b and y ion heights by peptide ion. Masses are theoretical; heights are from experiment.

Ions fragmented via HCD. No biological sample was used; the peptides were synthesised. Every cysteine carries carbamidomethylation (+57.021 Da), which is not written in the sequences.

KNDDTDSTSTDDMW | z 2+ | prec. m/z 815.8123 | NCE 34
(205.097 1000) y1+
(243.145 60) b2+
(336.138 250) y2+
(358.172 100) b3+
(473.199 180) b4+
(574.247 90) b5+
(689.274 280) b6+
(776.306 130) b7+
(877.353 170) b8+
(964.385 90) b9+
(1065.433 20) b10+
(1180.460 50) b11+
(1295.487 200) b12+
(1426.527 10) b13+

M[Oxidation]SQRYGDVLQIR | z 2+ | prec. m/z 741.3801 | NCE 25
(175.119 220) y1+
(288.203 20) y2+
(416.262 20) y3+
(519.234 30) b4+
(529.346 20) y4+
(597.782 100) b10++
(628.414 1000) y5+
(800.462 60) y7+
(854.346 760) b7+
(953.415 30) b8+
(963.526 70) y8+
(1066.499 50) b9+
(1194.557 60) b10+
(1307.641 100) b11+

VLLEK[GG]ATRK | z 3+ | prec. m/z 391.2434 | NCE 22
(213.160 100) b2+
(359.222 30) y5++
(423.743 70) y6++
(475.299 20) y4+
(480.285 1000) y7++
(536.827 430) y8++
(717.437 10) y5+

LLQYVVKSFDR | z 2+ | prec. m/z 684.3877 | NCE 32
(175.119 330) y1+
(227.175 280) b2+
(355.234 420) b3+
(376.208 50) y6++
(425.743 50) y7++
(437.214 80) y3+
(507.274 180) y8++
(518.297 170) b4+
(524.246 380) y4+
(571.304 390) y9++
(617.366 80) b5+
(627.846 260) y10++
(652.341 500) y5+
(751.410 820) y6+
(850.478 730) y7+
(1013.541 1000) y8+
(1141.600 470) y9+

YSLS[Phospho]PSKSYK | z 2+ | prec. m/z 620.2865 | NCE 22
(147.113 340) y1+
(251.103 390) b2+
(310.176 150) y2+
(397.208 570) y3+
(495.239 610) y8++
(531.185 150) b4+
(538.755 580) y9++
(709.388 1000) y6+
(843.365 350) b7+
(876.386 430) y7+
(930.397 120) b8+
(989.470 220) y8+
(1093.460 300) b9+

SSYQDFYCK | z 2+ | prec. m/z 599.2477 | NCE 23
(147.113 180) y1+
(175.071 310) b2+
(307.143 330) y2+
(338.135 70) b3+
(430.684 90) y6++
(466.193 80) b4+
(470.207 290) y3+
(512.216 1000) y7++
(555.732 140) y8++
(581.220 110) b5+
(617.275 310) y4+
(728.289 40) b6+
(732.302 990) y5+
(860.361 940) y6+
(891.352 40) b7+
(1023.424 690) y7+
(1051.383 40) b8+
(1110.456 70) y8+

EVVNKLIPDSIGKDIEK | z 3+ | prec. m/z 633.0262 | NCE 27
(147.113 90) y1+
(229.118 170) b2+
(328.187 40) b3+
(342.208 50) b6++
(389.239 50) y3+
(401.737 30) y7++
(445.253 130) y8++
(502.767 20) y9++
(504.266 40) y4+
(551.293 1000) y10++
(607.835 230) y11++
(632.361 180) y5+
(633.359 490) b12++
(664.377 240) y12++
(683.409 30) b6+
(689.383 230) y6+
(697.406 20) b13++
(785.446 340) y14++
(796.493 50) b7+
(802.467 50) y7+
(834.980 300) y15++
(889.499 100) y8+
(1004.526 70) y9+
(1101.579 490) y10+
(1214.663 20) y11+
(1327.747 30) y12+

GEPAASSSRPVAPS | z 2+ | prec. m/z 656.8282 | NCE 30
(106.050 10) y1+
(187.071 70) b2+
(203.103 710) y2+
(274.140 140) y3+
(284.124 100) b3+
(355.161 180) b4+
(426.198 110) b5+
(470.261 40) y5+
(513.230 40) b6+
(555.781 20) b12++
(563.796 1000) y12++
(626.362 30) y6+
(713.394 110) y7+
(800.426 190) y8+
(843.396 40) b9+
(887.458 480) y9+
(958.495 420) y10+
(1029.532 160) y11+
(1039.517 80) b11+
(1110.554 250) b12+
(1126.585 90) y12+

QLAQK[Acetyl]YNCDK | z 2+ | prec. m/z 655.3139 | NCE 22
(147.113 100) y1+
(242.150 480) b2+
(262.140 140) y2+
(313.187 290) b3+
(422.170 190) y3+
(441.246 200) b4+
(499.224 490) y7++
(534.743 530) y8++
(536.213 560) y4+
(591.285 110) y9++
(611.351 130) b5+
(699.277 1000) y5+
(774.414 50) b6+
(869.382 790) y6+
(888.457 20) b7+
(997.441 370) y7+
(1048.488 10) b8+
(1068.478 880) y8+
(1163.515 60) b9+
(1181.562 50) y9+

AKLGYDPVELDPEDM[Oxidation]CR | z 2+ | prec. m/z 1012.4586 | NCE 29
(175.119 20) y1+
(200.139 180) b2+
(313.223 150) b3+
(370.245 50) b4+
(482.185 160) y3+
(533.308 110) b5+
(597.212 20) y4+
(648.335 830) b6+
(688.795 70) y11++
(823.307 1000) y6+
(844.456 70) b8+
(912.893 80) y15++
(938.334 180) y7+
(973.499 80) b9+
(976.940 50) y16++
(1051.418 140) y8+
(1086.583 90) b10+
(1180.461 150) y9+
(1201.610 380) b11+
(1279.529 20) y10+
(1376.582 790) y11+
(1491.609 120) y12+
(1542.732 40) b14+
(1654.672 40) y13+
(1711.694 100) y14+

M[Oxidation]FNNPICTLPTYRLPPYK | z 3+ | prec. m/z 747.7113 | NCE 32
(147.113 130) y1+
(295.111 330) b2+
(407.229 50) y3+
(409.154 180) b3+
(504.282 340) y4+
(523.197 210) b4+
(567.819 350) y9++
(617.366 50) y5+
(620.250 40) b5+
(624.361 110) y10++
(674.885 80) y11++
(733.334 40) b6+
(754.900 340) y12++
(773.467 30) y6+
(811.442 100) y13++
(859.969 690) y14++
(916.990 190) y15++
(936.530 50) y7+
(974.011 160) y16++
(994.412 20) b8+
(1037.578 50) y8+
(1047.546 50) y17++
(1134.631 1000) y9+
(1247.715 90) y10+
(1348.762 100) y11+
(1508.793 90) y12+